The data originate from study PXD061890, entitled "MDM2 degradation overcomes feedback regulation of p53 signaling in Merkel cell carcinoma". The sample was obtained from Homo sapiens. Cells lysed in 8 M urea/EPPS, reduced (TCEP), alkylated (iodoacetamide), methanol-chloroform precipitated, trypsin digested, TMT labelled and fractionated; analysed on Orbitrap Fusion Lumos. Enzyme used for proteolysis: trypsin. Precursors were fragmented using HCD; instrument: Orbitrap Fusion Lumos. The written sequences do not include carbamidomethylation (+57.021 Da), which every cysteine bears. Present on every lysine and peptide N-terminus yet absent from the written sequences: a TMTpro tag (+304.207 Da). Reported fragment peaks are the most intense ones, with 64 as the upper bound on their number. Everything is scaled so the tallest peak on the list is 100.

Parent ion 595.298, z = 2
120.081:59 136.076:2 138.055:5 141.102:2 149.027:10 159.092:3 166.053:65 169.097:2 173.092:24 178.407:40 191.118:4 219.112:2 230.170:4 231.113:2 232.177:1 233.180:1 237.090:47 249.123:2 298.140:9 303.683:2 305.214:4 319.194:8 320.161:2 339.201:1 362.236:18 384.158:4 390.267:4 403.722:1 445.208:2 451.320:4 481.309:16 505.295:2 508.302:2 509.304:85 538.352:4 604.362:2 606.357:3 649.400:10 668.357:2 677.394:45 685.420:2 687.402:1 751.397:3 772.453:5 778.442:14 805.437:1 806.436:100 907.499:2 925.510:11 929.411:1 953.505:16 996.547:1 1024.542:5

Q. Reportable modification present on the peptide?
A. Yes. Modification list: oxidation on M8.

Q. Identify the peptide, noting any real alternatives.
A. GFPAEFAM[+15.9949]
Assignment confidence: high

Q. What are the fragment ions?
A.
806.44  b5+
509.30  b2+
166.05  y1+
120.08  imm F
237.09  y2+
677.39  b4+
173.09  y2-CH4SO+
362.24  b1+
481.31  a2+
953.51  b6+
778.44  a5+
925.51  a6+
649.40  a4+
298.14  int. PAE
1024.54  b7+
305.21  tag ion
384.16  y3+
191.12  int. FA-CO
606.36  b3+
445.21  int. FPAE
320.16  y3-CH4SO+
169.10  int. PA
219.11  int. FA
141.10  int. PA-CO
996.55  a7+